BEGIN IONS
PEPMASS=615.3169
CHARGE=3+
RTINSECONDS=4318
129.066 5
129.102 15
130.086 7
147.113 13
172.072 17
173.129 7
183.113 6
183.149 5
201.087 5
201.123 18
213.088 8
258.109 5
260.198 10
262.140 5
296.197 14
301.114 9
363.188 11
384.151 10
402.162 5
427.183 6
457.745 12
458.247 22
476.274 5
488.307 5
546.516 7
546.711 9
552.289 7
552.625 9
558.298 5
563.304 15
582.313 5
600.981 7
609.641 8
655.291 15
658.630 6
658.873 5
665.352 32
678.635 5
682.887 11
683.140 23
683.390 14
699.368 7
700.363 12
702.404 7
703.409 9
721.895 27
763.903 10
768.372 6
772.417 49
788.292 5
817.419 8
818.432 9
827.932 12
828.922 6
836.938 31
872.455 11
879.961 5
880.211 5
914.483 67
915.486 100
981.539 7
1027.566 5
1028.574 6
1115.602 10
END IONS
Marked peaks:
147.113  y1
262.140  y2
363.188  y3
476.274  y4
563.304  y5
700.363  y6
665.352  y11^2+
721.895  y12^2+
772.417  y13^2+
836.938  y14^2+
558.298  y14^3+
872.455  y15^2+
172.072  b2
301.114  b3
402.162  b4
129.102  y1-18
130.086  y1-17
763.903  y13-17^2+
827.932  y14-18^2+
384.151  b4-18
609.641  parent-17^3+
What it could be:
  [Carbamyl]-GAETLVTRC[Carbamidomethyl]LHSLTDK	very high
Modifications: carbamylation on the N-terminus and carbamidomethylation on C9; Calculated mass: 1842.9258 Da; Cleavages seen: 11 of 15; Neutral mass: 1842.929 Da

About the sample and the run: The sample derives from Homo sapiens. Sample conditions: strain: U2OS; treatment: hydroxyurea; time: 24 h; extract: His10-SUMO-2 conjugate purification (denaturing). The protein sample was treated with trypsin for digestion. Fragment ions were generated by HCD.